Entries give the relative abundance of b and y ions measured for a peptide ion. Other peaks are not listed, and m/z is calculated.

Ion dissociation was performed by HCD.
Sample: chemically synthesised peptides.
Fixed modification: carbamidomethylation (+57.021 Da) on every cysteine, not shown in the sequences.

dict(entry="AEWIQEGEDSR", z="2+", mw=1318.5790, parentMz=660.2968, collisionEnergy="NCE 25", MZ=np.array([175.1190, 201.0870, 262.1510, 377.1779, 387.1663, 410.6752, 467.2173, 500.2504, 506.2205, 560.2569, 563.2420, 624.7782, 628.3090, 692.2845, 757.3515, 820.3431, 933.4272, 943.4156, 1058.4425, 1119.5065]), y=np.array([200, 1500, 1400, 600, 6401, 400, 300, 1700, 300, 5298, 3701, 200, 600, 4399, 800, 10000, 4700, 100, 100, 2200]), assignment=["y1", "b2", "y2", "y3", "b3", "y7++", "y8++", "b4", "y4", "y9++", "y5", "y10++", "b5", "y6", "b6", "y7", "y8", "b8", "b9", "y9"])

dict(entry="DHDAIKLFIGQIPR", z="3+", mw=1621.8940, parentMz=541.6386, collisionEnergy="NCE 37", MZ=np.array([175.1190, 253.0931, 272.1717, 368.1201, 385.2558, 397.2138, 439.1572, 470.7480, 513.3143, 536.3373, 552.2413, 570.3358, 680.3362, 683.4199, 685.9114, 793.4203, 830.4883, 940.4887, 943.5724, 1071.6674]), y=np.array([600, 5098, 1899, 2500, 800, 600, 5098, 400, 1100, 200, 2600, 10000, 400, 5200, 100, 400, 3999, 200, 1500, 400]), assignment=["y1", "b2", "y2", "b3", "y3", "b7++", "b4", "b8++", "y4", "y9++", "b5", "y5", "b6", "y6", "y12++", "b7", "y7", "b8", "y8", "y9"])

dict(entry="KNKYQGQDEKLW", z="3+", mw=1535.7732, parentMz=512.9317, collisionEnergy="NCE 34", MZ=np.array([205.0972, 243.1452, 267.6554, 318.1812, 360.1954, 371.2401, 424.2247, 446.2762, 481.7382, 546.2595, 575.3188, 583.7775, 610.3069, 647.8250, 662.3621, 666.8489, 690.3457, 704.8464, 719.3835, 847.4421, 875.4258, 962.4690, 1091.5116, 1166.5476]), y=np.array([10000, 2656, 312, 3280, 781, 1562, 469, 937, 937, 781, 625, 156, 1875, 312, 469, 1406, 937, 1250, 312, 156, 625, 781, 1094, 156]), assignment=["y1", "b2", "b4++", "y2", "b6++", "b3", "b7++", "y3", "b8++", "b9++", "y4", "y9++", "b10++", "y10++", "b5", "b11++", "y5", "y11++", "b6", "b7", "y7", "b8", "b9", "y9"])

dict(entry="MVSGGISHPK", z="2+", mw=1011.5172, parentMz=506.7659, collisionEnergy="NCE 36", MZ=np.array([147.1128, 231.1162, 244.1656, 318.1482, 348.1954, 381.2245, 391.7114, 468.2565, 581.3406, 638.3621, 695.3835, 782.4155, 881.4839]), y=np.array([400, 2600, 3000, 300, 200, 1100, 300, 1400, 400, 1100, 2000, 10000, 1100]), assignment=["y1", "b2", "y2", "b3", "y7++", "y3", "y8++", "y4", "y5", "y6", "y7", "y8", "y9"])

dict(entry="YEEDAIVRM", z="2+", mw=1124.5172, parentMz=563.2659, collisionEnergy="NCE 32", MZ=np.array([150.0583, 293.1132, 306.1594, 405.2278, 422.1558, 518.3119, 537.1827, 589.3490, 704.3760, 833.4186, 962.4612]), y=np.array([1000, 3601, 1100, 2000, 300, 1801, 200, 3701, 3999, 10000, 3000]), assignment=["y1", "b2", "y2", "y3", "b3", "y4", "b4", "y5", "y6", "y7", "y8"])

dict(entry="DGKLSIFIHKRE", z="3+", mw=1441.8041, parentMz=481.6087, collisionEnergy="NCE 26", MZ=np.array([148.0604, 173.0557, 285.1613, 301.1506, 304.1616, 341.7034, 414.2347, 415.2376, 432.2565, 471.7796, 501.2667, 506.2847, 515.2957, 569.3154, 571.8376, 614.3508, 635.8851, 664.3959, 682.3995, 761.4192, 829.4679, 874.5033]), y=np.array([1856, 206, 2370, 618, 515, 1134, 1134, 1649, 1856, 722, 515, 515, 4947, 4225, 10000, 1237, 722, 618, 1237, 1340, 825, 412]), assignment=["y1", "b2", "y4++", "b3", "y2", "y5++", "b4", "y6++", "y3", "y7++", "b5", "b9++", "y8++", "y4", "y9++", "b6", "y10++", "y11++", "y5", "b7", "y6", "b8"])

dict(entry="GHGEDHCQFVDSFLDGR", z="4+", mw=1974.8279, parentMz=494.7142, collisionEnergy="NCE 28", MZ=np.array([175.1190, 195.0876, 230.6293, 232.1404, 252.1091, 304.1635, 347.1674, 397.1378, 457.1790, 460.2514, 461.1670, 534.7012, 584.2355, 607.3198, 633.2375, 641.7489, 685.2650, 694.3519, 758.7991, 809.3788, 921.3268, 1068.3953]), y=np.array([600, 1500, 1300, 6099, 200, 300, 10000, 200, 200, 8901, 2900, 5000, 2700, 1100, 1000, 3701, 3301, 900, 500, 800, 300, 400]), assignment=["y1", "b2", "y4++", "y2", "b3", "y5++", "y3", "b7++", "b12+++", "y4", "b8++", "b9++", "b10++", "y5", "b6", "b11++", "b12++", "y6", "b13++", "y7", "b8", "b9"])